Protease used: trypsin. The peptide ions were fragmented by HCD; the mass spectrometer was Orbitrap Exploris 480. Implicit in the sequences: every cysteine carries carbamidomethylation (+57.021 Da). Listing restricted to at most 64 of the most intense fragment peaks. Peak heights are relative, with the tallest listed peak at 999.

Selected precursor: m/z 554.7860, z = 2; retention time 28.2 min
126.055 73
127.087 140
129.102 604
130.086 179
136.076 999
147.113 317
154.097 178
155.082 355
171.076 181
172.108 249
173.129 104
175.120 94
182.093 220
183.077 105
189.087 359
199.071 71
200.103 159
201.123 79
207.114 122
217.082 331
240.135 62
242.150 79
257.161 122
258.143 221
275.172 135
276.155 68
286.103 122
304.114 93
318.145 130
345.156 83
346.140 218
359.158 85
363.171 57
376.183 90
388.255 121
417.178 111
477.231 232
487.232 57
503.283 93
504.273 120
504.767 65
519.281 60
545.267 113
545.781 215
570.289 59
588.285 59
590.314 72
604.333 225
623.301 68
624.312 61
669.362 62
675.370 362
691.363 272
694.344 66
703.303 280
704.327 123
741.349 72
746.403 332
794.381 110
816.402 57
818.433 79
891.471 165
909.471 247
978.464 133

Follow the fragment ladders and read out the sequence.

A precursor at m/z 554.7860 with charge 2+ means a neutral mass of 1107.557 Da.

y ladder as read from the C-terminus, with water plus a proton (19.018) as the base:
y1 147.113: +128.095 = K
y2 275.172: +128.059 = Q
y3 388.255: +113.083 = L/I
y4 503.283: +115.028 = D
y5 604.333: +101.050 = T
y6 675.370: +71.037 = A
y7 746.403: +71.033 = A
y8 909.471: +163.068 = Y
MH+ minus the last y ion: 199.09 = a gap that fits A + Q (order open)

b ladder from the N-terminus, baseline proton = 1.007:
b2 200.103: +199.096 = a gap that fits A + Q (order open)
b3 363.171: +163.068 = Y

Together the steps give {199.096}YAATDLQK, with each open stretch written as its mass. L stands for leucine or isoleucine, which have the same mass.

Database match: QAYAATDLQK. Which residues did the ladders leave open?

QA accounts for the 199.096 gap (calc. 199.096).
Its calculated mass is 1107.556 Da, and the precursor gives 1107.557.

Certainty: near certain
Peak labels:
- imm Y, 136.076
- y1-H2O+, 129.102
- y6+, 675.370
- int(TD-CO), 189.087
- y7+, 746.403
- int(TD), 217.082
- y1+, 147.113
- b7-H2O+, 703.303
- a2+, 172.108
- y8+, 909.471
- y5+, 604.333
- y2-NH3+, 258.143
- b2-H2O+, 182.093
- b3-NH3+, 346.140
- precursor-H2O++, 545.781
- y1-NH3+, 130.086
- y8-H2O+, 891.471
- b2+, 200.103
- y2+, 275.172
- y2-H2O+, 257.161
- y3+, 388.255
- b4-NH3+, 417.178
- b2-NH3+, 183.077
- y4+, 503.283
- int(AATD), 359.158
- b3-H2O+, 345.156
- int(LQ), 242.150
- int(TD-H2O), 199.071
- b6-H2O+, 588.285
- b3+, 363.171
- b5-H2O+, 487.232
- b8-H2O+, 816.402